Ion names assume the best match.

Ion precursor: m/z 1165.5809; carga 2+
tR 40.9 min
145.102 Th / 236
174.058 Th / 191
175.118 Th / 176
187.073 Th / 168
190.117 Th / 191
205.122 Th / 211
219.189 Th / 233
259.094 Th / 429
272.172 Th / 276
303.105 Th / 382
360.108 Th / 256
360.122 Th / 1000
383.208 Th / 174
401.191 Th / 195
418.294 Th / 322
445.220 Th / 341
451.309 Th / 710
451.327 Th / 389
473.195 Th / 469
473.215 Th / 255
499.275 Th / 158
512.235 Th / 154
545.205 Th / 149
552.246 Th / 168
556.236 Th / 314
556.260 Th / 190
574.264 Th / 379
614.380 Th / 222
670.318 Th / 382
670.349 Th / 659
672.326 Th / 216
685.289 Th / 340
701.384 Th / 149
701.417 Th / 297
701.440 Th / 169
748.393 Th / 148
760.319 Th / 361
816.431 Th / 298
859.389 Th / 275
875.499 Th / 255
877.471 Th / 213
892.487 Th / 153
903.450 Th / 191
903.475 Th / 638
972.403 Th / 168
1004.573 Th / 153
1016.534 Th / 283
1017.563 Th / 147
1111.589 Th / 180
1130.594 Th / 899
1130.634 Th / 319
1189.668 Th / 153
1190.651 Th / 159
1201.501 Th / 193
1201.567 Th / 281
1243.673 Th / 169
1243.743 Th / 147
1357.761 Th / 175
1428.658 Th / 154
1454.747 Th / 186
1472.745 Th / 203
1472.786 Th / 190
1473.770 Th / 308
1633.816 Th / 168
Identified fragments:
* 451.327 = y1
* 614.380 = y2
* 701.417 = y3
* 816.431 = y4
* 903.475 = y5
* 1130.594 = y7
* 1243.673 = y8
* 174.058 = b1
* 303.105 = b2
* 360.122 = b3
* 473.215 = b4
* 574.264 = b5
* 760.319 = b7
* 859.389 = b8
* 670.349 = y9-H2O²⁺
* 1454.747 = y10-NH3
* 556.236 = b5-H2O
* 685.289 = b6-H2O
* 187.073 = internal EG
Candidates:
1) [Acetyl]-MEGITEGVNNINISDSYK[iTRAQ8plex] (0.99)
PTMs: acetylation on the N-terminus and an iTRAQ 8-plex tag on K18 | Molecular formula: C92[13C]7H160N25[15N]O36S | Explained intensity: 42% | Bonds covered: 14 of 17 | Species: Arachis hypogaea | Neutral mass: 2329.147 Da

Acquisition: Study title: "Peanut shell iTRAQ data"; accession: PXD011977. Material from Arachis hypogaea was analysed. Recorded for this sample: run type: fraction series; material: shell; extract: high-pH reversed-phase peptide fraction; itraq channels: mixed treatment conditions. The sample was digested using trypsin. The mass spectrometer used for acquisition was TripleTOF 5600.